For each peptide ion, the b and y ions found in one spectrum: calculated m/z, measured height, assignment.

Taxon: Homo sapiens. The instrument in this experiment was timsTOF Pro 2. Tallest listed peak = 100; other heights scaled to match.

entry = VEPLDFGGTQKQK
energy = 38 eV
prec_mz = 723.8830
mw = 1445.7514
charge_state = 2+
| M/Z | Intensity [%] | annotation |
| ----- | ----- | ----- |
| 326.171 | 39 | b3 |
| 531.325 | 61 | y4 |
| 554.282 | 34 | b5 |
| 632.373 | 10 | y5 |
| 689.394 | 50 | y6 |
| 701.350 | 100 | b6 |
| 746.416 | 39 | y7 |
| 815.393 | 46 | b8 |
| 893.484 | 36 | y8 |
| 1008.511 | 37 | y9 |
| 1121.595 | 40 | y10 |
| 1218.648 | 29 | y11 |
| 1300.653 | 31 | b12 |

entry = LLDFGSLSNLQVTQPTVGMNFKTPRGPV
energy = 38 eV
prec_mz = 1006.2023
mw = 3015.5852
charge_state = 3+
| M/Z | Intensity [%] | annotation |
| ----- | ----- | ----- |
| 342.202 | 85 | b3 |
| 489.271 | 89 | b4 |
| 546.292 | 48 | b5 |
| 602.319 | 57 | y11(2+) |
| 626.362 | 46 | y6 |
| 633.324 | 38 | b6 |
| 702.377 | 85 | y13(2+) |
| 746.408 | 25 | b7 |
| 750.903 | 49 | y14(2+) |
| 814.932 | 86 | y15(2+) |
| 833.440 | 56 | b8 |
| 865.456 | 18 | y16(2+) |
| 914.991 | 59 | y17(2+) |
| 1035.562 | 51 | y19(2+) |
| 1060.567 | 72 | b10 |
| 1092.583 | 30 | y20(2+) |
| 1136.099 | 61 | y21(2+) |
| 1188.626 | 30 | b11 |
| 1192.641 | 47 | y22(2+) |
| 1203.630 | 36 | y11 |
| 1236.157 | 45 | y23(2+) |
| 1264.668 | 100 | y24(2+) |
| 1287.694 | 33 | b12 |
| 1395.716 | 33 | y26(2+) |
| 1516.801 | 27 | b14 |

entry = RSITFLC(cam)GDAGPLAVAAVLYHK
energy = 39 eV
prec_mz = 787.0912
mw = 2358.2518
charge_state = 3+
| M/Z | Intensity [%] | annotation |
| ----- | ----- | ----- |
| 244.140 | 42 | b2 |
| 284.172 | 50 | y2 |
| 357.224 | 37 | b3 |
| 359.716 | 64 | b6(2+) |
| 447.235 | 65 | y3 |
| 450.769 | 68 | y8(2+) |
| 458.272 | 66 | b4 |
| 468.242 | 43 | b8(2+) |
| 486.287 | 50 | y9(2+) |
| 525.755 | 79 | b9(2+) |
| 560.319 | 56 | y4 |
| 561.274 | 40 | b10(2+) |
| 589.785 | 66 | b11(2+) |
| 591.356 | 69 | y11(2+) |
| 605.341 | 47 | b5 |
| 619.866 | 45 | y12(2+) |
| 638.311 | 67 | b12(2+) |
| 659.388 | 56 | y5 |
| 694.853 | 56 | b13(2+) |
| 712.898 | 72 | y14(2+) |
| 718.425 | 32 | b6 |
| 730.372 | 80 | b14(2+) |
| 730.425 | 39 | y6 |
| 741.409 | 31 | y15(2+) |
| 779.906 | 29 | b15(2+) |
| 801.462 | 100 | y7 |
| 850.943 | 35 | b17(2+) |
| 877.967 | 61 | y17(2+) |
| 878.455 | 44 | b7 |
| 900.477 | 52 | b18(2+) |
| 900.530 | 70 | y8 |
| 935.477 | 43 | b8 |
| 951.501 | 40 | y18(2+) |
| 971.567 | 45 | y9 |
| 1050.504 | 26 | b9 |
| 1084.651 | 46 | y10 |
| 1121.541 | 32 | b10 |
| 1178.562 | 57 | b11 |
| 1181.704 | 37 | y11 |
| 1238.726 | 39 | y12 |
| 1388.699 | 20 | b13 |
| 1481.811 | 27 | y15 |
| 1641.842 | 11 | y16 |

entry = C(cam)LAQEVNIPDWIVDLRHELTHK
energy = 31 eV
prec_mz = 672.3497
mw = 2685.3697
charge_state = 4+
| M/Z | Intensity [%] | annotation |
| ----- | ----- | ----- |
| 345.159 | 44 | b3 |
| 473.218 | 43 | b4 |
| 498.303 | 39 | y4 |
| 602.260 | 41 | b5 |
| 624.346 | 28 | y10(2+) |
| 773.928 | 54 | y12(2+) |
| 815.372 | 26 | b7 |
| 879.968 | 100 | y14(2+) |
| 928.456 | 44 | b8 |
| 936.510 | 43 | y15(2+) |
| 1148.617 | 19 | y9 |

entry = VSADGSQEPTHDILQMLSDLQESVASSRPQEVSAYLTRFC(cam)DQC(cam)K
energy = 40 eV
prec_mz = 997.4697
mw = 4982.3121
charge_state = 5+
| M/Z | Intensity [%] | annotation |
| ----- | ----- | ----- |
| 435.202 | 94 | y3 |
| 612.760 | 77 | b12(2+) |
| 645.284 | 20 | b7 |
| 669.302 | 96 | b13(2+) |
| 725.844 | 87 | b14(2+) |
| 774.326 | 60 | b8 |
| 789.873 | 64 | b15(2+) |
| 855.394 | 79 | b16(2+) |
| 911.936 | 100 | b17(2+) |
| 955.452 | 76 | b18(2+) |
| 1012.965 | 43 | b19(2+) |
| 1069.507 | 63 | b20(2+) |
| 1166.544 | 64 | y19(2+) |
| 1224.513 | 35 | b12 |
| 1326.626 | 7 | b25(2+) |
| 1450.681 | 39 | b14 |
| 1578.740 | 55 | b15 |

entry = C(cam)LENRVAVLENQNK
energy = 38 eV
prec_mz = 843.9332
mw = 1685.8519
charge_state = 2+
| M/Z | Intensity [%] | annotation |
| ----- | ----- | ----- |
| 261.156 | 81 | y2 |
| 503.257 | 30 | y4 |
| 632.300 | 36 | y5 |
| 745.384 | 56 | y6 |
| 772.377 | 43 | b6 |
| 843.414 | 34 | b7 |
| 844.452 | 100 | y7 |
| 942.483 | 41 | b8 |
| 1055.567 | 34 | b9 |

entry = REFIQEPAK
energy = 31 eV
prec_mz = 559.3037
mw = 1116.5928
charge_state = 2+
| M/Z | Intensity [%] | annotation |
| ----- | ----- | ----- |
| 315.203 | 88 | y3 |
| 433.219 | 14 | b3 |
| 444.245 | 22 | y4 |
| 546.303 | 34 | b4 |
| 572.304 | 28 | y5 |
| 674.362 | 34 | b5 |
| 685.388 | 30 | y6 |
| 803.405 | 100 | b6 |
| 900.457 | 23 | b7 |
| 971.495 | 18 | b8 |

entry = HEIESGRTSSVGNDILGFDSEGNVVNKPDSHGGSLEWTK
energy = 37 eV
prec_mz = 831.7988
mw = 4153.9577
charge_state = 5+
| M/Z | Intensity [%] | annotation |
| ----- | ----- | ----- |
| 267.109 | 40 | b2 |
| 509.235 | 45 | b4 |
| 542.755 | 62 | b10(2+) |
| 551.270 | 81 | y10(2+) |
| 657.310 | 58 | y12(2+) |
| 677.821 | 62 | b13(2+) |
| 735.334 | 97 | b14(2+) |
| 778.379 | 95 | y14(2+) |
| 791.876 | 27 | b15(2+) |
| 827.913 | 68 | y15(2+) |
| 848.418 | 56 | b16(2+) |
| 876.929 | 44 | b17(2+) |
| 877.441 | 68 | y8 |
| 877.447 | 100 | y16(2+) |
| 950.463 | 56 | b18(2+) |
| 962.979 | 58 | y18(2+) |
| 1007.977 | 57 | b19(2+) |
| 1027.500 | 38 | y19(2+) |
| 1071.016 | 72 | y20(2+) |
| 1128.530 | 64 | y21(2+) |
| 1144.525 | 66 | b22(2+) |
| 1202.064 | 26 | y22(2+) |
| 1230.575 | 81 | y23(2+) |
| 1251.081 | 44 | b24(2+) |
| 1313.612 | 16 | y12 |

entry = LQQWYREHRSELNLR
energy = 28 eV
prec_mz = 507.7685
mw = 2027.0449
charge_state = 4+
| M/Z | Intensity [%] | annotation |
| ----- | ----- | ----- |
| 242.150 | 66 | b2 |
| 370.208 | 34 | b3 |
| 444.257 | 73 | y7(2+) |
| 512.786 | 73 | y8(2+) |
| 515.330 | 70 | y4 |
| 577.307 | 45 | y9(2+) |
| 719.351 | 44 | b5 |
| 731.405 | 100 | y6 |
| 757.368 | 51 | b11(2+) |
| 829.929 | 59 | y12(2+) |
| 870.932 | 46 | b13(2+) |
| 893.958 | 57 | y13(2+) |

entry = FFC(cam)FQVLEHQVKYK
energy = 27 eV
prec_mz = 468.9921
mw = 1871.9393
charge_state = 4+
| M/Z | Intensity [%] | annotation |
| ----- | ----- | ----- |
| 310.176 | 61 | y2 |
| 401.732 | 84 | y6(2+) |
| 455.175 | 56 | b3 |
| 522.795 | 100 | y8(2+) |
| 537.340 | 36 | y4 |
| 572.330 | 81 | y9(2+) |
| 602.243 | 57 | b4 |
| 665.398 | 41 | y5 |
| 709.893 | 20 | y11(2+) |
| 730.302 | 20 | b5 |
| 789.909 | 47 | y12(2+) |
| 802.457 | 14 | y6 |
| 931.500 | 13 | y7 |

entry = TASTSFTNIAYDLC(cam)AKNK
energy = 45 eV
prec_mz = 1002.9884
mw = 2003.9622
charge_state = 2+
| M/Z | Intensity [%] | annotation |
| ----- | ----- | ----- |
| 261.156 | 84 | y2 |
| 448.204 | 53 | b5 |
| 460.288 | 34 | y4 |
| 696.320 | 48 | b7 |
| 733.403 | 49 | y6 |
| 848.429 | 24 | y7 |
| 923.447 | 65 | b9 |
| 994.484 | 44 | b10 |
| 1011.493 | 15 | y8 |
| 1082.530 | 46 | y9 |
| 1272.574 | 66 | b12 |
| 1557.773 | 44 | y13 |
| 1644.805 | 100 | y14 |